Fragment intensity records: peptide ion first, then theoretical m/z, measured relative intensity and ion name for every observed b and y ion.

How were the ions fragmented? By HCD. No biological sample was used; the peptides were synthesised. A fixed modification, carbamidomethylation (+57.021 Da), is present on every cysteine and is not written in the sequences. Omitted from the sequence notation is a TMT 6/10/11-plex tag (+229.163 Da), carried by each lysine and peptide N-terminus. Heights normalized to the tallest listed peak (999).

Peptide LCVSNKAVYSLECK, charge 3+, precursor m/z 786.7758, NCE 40
536.306;999 <y2>
616.365;946 <b7^2+>
503.285;904 <b2>
343.254;873 <b1>
602.353;852 <b3>
1028.528;831 <y6>
865.465;789 <y5>
580.847;768 <b6^2+>
376.276;736 <y1>
665.899;631 <b8^2+>
665.349;558 <y3>
778.433;473 <y4>
1127.597;368 <y7>
790.947;358 <b10^2+>
1198.634;337 <y8>
747.431;315 <b9^2+>
803.428;305 <b5>
689.385;252 <b4>
1008.537;168 <y13^2+>
1160.686;137 <b6>
847.489;126 <b11^2+>
878.987;126 <y11^2+>
1231.723;126 <b7>
912.010;95 <b12^2+>
1330.792;95 <b8>
835.471;63 <y10^2+>
928.521;63 <y12^2+>
1493.855;42 <b9>
992.026;32 <b13^2+>
1580.887;32 <b10>
1669.935;21 <y10>

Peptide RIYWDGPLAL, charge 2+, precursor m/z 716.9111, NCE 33
482.266;999 <b5^2+>
615.845;703 <b8^2+>
651.364;555 <b9^2+>
559.303;407 <b7^2+>
963.525;185 <b5>
510.777;148 <b6^2+>
1020.546;111 <b6>
203.139;74 <y2>
470.297;74 <y5>
132.102;37 <y1>

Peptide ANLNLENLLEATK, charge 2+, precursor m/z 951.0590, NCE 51
415.250;999 <b2>
301.207;729 <b1>
642.377;559 <b4>
528.334;300 <b3>
376.276;170 <y1>
755.461;120 <b5>
477.323;100 <y2>
884.504;100 <b6>
548.361;90 <y3>
998.547;70 <b7>
677.403;30 <y4>
790.487;20 <y5>

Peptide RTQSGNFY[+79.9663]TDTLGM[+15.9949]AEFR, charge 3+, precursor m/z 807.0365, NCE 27
740.327;999 <b10^2+>
726.324;629 <y6>
632.290;559 <b8^2+>
322.187;500 <y2>
437.241;400 <b6^2+>
510.775;310 <b7^2+>
1049.461;270 <b16^2+>
790.851;260 <b11^2+>
847.393;250 <b12^2+>
682.814;240 <b9^2+>
940.456;240 <y8>
839.408;190 <y7>
175.119;170 <y1>
875.904;160 <b13^2+>
308.192;150 <b3^2+>
380.219;130 <b5^2+>
1156.530;130 <y10>
949.421;110 <b14^2+>
1055.483;110 <y9>
351.708;90 <b4^2+>
522.267;90 <y4>
669.302;80 <y5>
1546.628;70 <y12>
451.230;60 <y3>
1122.995;60 <b17^2+>
1399.560;60 <y11>
386.271;40 <b1>

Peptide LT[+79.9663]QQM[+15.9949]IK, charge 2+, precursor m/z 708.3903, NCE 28
636.395;999 <y3>
892.512;380 <y5>
376.276;320 <y1>
343.254;250 <b1>
524.268;210 <b2>
780.385;120 <b4>
489.360;100 <y2>
764.454;100 <y4>
652.327;70 <b3>
1040.505;60 <b6>
927.421;40 <b5>

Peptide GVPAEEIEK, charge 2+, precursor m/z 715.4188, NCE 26
1044.578;999 <y7>
386.260;859 <b2>
376.276;170 <y1>
618.402;110 <y3>
1054.562;110 <b8>
505.318;100 <y2>
812.435;100 <b6>
683.393;90 <b5>
287.192;80 <b1>
747.445;80 <y4>
522.792;60 <y7^2+>
925.519;60 <b7>
876.488;50 <y5>
572.327;40 <y8^2+>
554.350;30 <b4>
947.525;20 <y6>

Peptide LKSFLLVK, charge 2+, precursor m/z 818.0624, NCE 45
376.276;999 <y1>
1047.697;779 <b5>
934.613;759 <b4>
700.512;559 <b2>
343.254;539 <b1>
475.344;519 <y2>
787.544;460 <b3>
1160.781;380 <b6>
935.613;350 <y6>
588.428;310 <y3>
467.810;300 <b4^2+>
701.512;260 <y4>
524.352;170 <b5^2+>
848.581;110 <y5>
1259.849;110 <b7>
468.310;90 <y6^2+>
580.894;70 <b6^2+>

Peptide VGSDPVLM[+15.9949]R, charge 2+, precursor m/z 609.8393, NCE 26
588.319;999 <b4>
631.360;649 <y5>
175.119;50 <y1>
329.239;50 <b1>
784.440;40 <b6>
890.440;40 <y8>
897.524;30 <b7>
1044.560;20 <b8>

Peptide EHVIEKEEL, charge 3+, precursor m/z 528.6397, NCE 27
496.272;999 <b2>
298.174;809 <b3^2+>
876.488;714 <y5>
595.340;666 <b3>
597.866;523 <b6^2+>
354.716;500 <b4^2+>
419.237;357 <b5^2+>
662.387;309 <b7^2+>
747.445;309 <y4>
989.572;285 <y6>
248.639;214 <b2^2+>
495.289;190 <y6^2+>
726.909;167 <b8^2+>
132.102;143 <y1>
261.145;48 <y2>
359.213;48 <b1>
544.824;48 <y7^2+>
708.424;48 <b4>
390.187;24 <y3>

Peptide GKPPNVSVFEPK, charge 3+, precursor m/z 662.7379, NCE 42
473.328;999 <y2>
476.803;509 <b5^2+>
569.853;330 <b7^2+>
376.276;200 <y1>
526.337;180 <b6^2+>
644.450;140 <b2>
322.728;120 <b2^2+>
749.440;110 <y4>
619.387;100 <b8^2+>
602.371;70 <y3>
287.192;50 <b1>
371.255;50 <b3^2+>
935.540;40 <y6>
237.168;30 <y2^2+>
671.882;30 <y10^2+>
692.921;30 <b9^2+>
848.508;30 <y5>
952.598;30 <b5>
757.443;20 <b10^2+>
1051.666;20 <b6>
1138.698;20 <b7>
1342.757;10 <y10>